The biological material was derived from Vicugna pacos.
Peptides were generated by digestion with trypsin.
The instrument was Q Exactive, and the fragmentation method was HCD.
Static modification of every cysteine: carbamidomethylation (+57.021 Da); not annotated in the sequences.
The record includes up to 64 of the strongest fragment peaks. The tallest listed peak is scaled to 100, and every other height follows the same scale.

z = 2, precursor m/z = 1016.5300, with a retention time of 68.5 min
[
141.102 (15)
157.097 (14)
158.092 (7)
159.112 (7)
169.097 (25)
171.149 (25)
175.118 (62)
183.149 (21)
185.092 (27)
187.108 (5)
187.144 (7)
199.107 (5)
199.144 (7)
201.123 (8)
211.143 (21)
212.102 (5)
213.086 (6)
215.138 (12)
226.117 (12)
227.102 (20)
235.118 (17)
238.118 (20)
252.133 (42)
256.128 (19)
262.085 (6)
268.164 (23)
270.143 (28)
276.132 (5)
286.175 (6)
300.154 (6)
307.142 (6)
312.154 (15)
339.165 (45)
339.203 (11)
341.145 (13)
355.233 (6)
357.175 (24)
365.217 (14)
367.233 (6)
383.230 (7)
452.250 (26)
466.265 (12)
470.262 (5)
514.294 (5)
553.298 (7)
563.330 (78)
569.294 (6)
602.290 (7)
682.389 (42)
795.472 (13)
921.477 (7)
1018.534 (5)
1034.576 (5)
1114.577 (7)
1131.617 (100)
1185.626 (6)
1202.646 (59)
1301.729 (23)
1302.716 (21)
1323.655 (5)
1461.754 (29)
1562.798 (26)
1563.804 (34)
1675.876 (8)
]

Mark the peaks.
175.118 is y1 +R, 563.330 is y4 +FQL, 921.477 is y8, 1034.576 is y9 +L, 1131.617 is y10 +P, 1202.646 is y11 +A, 1301.729 is y12 +V, 1461.754 is y13 +C, 1562.798 is y14 +T, 1675.876 is y15 +L, 185.092 is b2 +SP, 256.128 is b3 +A, 357.175 is b4 +T, 470.262 is b5 +L, 158.092 is y1-NH3, 1114.577 is y10-NH3, 1185.626 is y11-NH3, 238.118 is b3-H2O, 339.165 is b4-H2O, 452.250 is b5-H2O, 553.298 is b6-H2O, 157.097 is a2, 141.102 is PA-CO internal, 169.097 is PA internal, 183.149 is PL-CO internal, 187.144 is TL-CO internal, 201.123 is LS internal, 211.143 is PL internal, 215.138 is TL internal, 252.133 is PAT-H2O internal, 262.085 is TC internal, 268.164 is VAP internal, 270.143 is PAT internal, 276.132 is FQ internal, 286.175 is ATL internal, 383.230 is PATL internal, 569.294 is PLSGVD internal, 1563.804 is y14 M+1

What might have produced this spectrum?
SPATLTCVAPLSGVDFQLR
Confidence in the match: 0.99
Not ruled out: none close